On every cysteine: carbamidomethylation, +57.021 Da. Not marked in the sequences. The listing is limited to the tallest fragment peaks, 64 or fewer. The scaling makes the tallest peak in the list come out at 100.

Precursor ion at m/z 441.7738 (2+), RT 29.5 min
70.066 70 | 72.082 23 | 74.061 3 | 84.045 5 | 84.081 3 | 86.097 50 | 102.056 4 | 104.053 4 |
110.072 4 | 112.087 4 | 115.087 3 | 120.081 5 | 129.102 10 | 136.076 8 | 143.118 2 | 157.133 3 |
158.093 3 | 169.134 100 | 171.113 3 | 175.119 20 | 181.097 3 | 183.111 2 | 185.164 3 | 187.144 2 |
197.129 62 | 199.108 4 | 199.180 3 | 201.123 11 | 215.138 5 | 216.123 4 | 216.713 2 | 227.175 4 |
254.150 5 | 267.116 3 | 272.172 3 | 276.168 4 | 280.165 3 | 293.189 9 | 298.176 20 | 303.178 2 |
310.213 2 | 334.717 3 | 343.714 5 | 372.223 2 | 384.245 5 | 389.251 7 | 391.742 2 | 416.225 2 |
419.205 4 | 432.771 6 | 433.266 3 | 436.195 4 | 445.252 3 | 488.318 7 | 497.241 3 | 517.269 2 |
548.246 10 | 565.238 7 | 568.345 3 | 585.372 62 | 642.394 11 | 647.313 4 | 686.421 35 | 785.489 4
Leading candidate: PVTPVLTR
Probability: 99%
Precursor mass error: -0.5 ppm | Bonds covered: 7 of 7 | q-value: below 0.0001 | From protein: NADH-quinone oxidoreductase subunit F (nuoF, Q0RRW3) | Residues: 2-9 | Measured neutral mass: 881.533 Da | Stretches of unproven order: none
Ion assignments:
175.119 → y1 +R
276.168 → y2 +T
389.251 → y3 +L
488.318 → y4 +V
585.372 → y5 +P
293.189 → y5++
686.421 → y6 +T
343.714 → y6++
785.489 → y7 +V
197.129 → b2 +PV
298.176 → b3 +T
158.093 → y1-NH3
372.223 → y3-NH3
568.345 → y5-NH3
384.245 → y7-H2O++
280.165 → b3-H2O
169.134 → a2
432.771 → precursor-H2O++
433.266 → precursor-NH3++
171.113 → internal TP-CO
181.097 → internal TP-H2O
183.111 → internal VT-H2O
187.144 → internal LT-CO
199.108 → internal TP
201.123 → internal VT
215.138 → internal LT
310.213 → internal PVL
70.066 → imm P
72.082 → imm V
74.061 → imm T
86.097 → imm L/I
112.087 → imm R-NH3

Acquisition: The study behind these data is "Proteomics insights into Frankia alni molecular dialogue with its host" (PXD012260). The sample derives from Frankia alni ACN14a. The sample: strain: ACN14a. Digestion of the proteins employed trypsin. For these measurements the instrument was Q Exactive.